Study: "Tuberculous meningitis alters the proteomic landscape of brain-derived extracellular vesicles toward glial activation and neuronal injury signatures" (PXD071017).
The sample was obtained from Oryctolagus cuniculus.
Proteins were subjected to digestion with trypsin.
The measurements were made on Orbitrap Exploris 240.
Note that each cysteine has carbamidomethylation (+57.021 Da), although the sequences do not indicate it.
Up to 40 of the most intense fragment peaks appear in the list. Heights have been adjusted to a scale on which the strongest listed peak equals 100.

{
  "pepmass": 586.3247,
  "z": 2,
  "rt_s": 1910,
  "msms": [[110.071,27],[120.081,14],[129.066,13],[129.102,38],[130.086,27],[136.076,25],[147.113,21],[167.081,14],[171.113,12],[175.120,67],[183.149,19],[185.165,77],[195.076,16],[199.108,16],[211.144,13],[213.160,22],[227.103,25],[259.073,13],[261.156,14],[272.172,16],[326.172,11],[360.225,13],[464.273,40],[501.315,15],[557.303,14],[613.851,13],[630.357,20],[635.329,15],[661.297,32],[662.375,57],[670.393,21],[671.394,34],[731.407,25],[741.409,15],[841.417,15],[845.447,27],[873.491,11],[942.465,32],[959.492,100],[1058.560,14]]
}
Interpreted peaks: 175.120 = y1 +R, 501.315 = y4 +NLV, 630.357 = y5 +E, 731.407 = y6 +T, 845.447 = y7 +N, 959.492 = y8 +N, 1058.560 = y9 +V, 213.160 = b2 +IV, 942.465 = y8-17, 185.165 = a2
Likeliest peptide: IVNNTENLVR (0.99)
Molecular formula: C49H86N16O17
Theoretical neutral mass: 1170.6357 Da
Matched intensity: 39%
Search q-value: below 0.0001
Protein match: Phosphoserine aminotransferase (PSAT1, P10658)
Residues: 52-61
Taxon: Oryctolagus cuniculus
Stretches of unproven order: N7-V9